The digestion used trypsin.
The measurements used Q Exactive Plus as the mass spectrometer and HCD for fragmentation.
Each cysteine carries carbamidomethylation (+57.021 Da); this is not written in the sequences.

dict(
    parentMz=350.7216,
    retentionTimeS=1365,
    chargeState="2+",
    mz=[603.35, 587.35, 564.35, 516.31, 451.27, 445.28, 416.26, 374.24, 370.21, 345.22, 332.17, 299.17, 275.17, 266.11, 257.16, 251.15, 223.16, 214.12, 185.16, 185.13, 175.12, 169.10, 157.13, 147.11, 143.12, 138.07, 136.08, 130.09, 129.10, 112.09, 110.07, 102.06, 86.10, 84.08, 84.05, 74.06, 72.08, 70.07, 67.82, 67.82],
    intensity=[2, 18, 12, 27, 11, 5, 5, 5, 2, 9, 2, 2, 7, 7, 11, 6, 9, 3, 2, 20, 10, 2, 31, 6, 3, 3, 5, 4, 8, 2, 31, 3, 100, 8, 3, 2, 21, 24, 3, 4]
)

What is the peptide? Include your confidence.
LAANLAK (0.95)

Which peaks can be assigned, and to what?
147.11 [y1]; 445.28 [y4]; 516.31 [y5]; 587.35 [y6]; 185.13 [b2]; 370.21 [b4]; 129.10 [y1-H2O]; 130.09 [y1-NH3]; 157.13 [a2]; 299.17 [int(ANL)]; 84.08 [immonium K-NH3]; 86.10 [immonium L/I]

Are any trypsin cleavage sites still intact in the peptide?
None were missed.

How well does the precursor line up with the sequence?
The calculated m/z equals 350.7212; accordingly, the error equals +1.0 ppm.

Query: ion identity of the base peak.
m/z 86.10 is labelled immonium L/I, which refers to the immonium ion of leucine or isoleucine.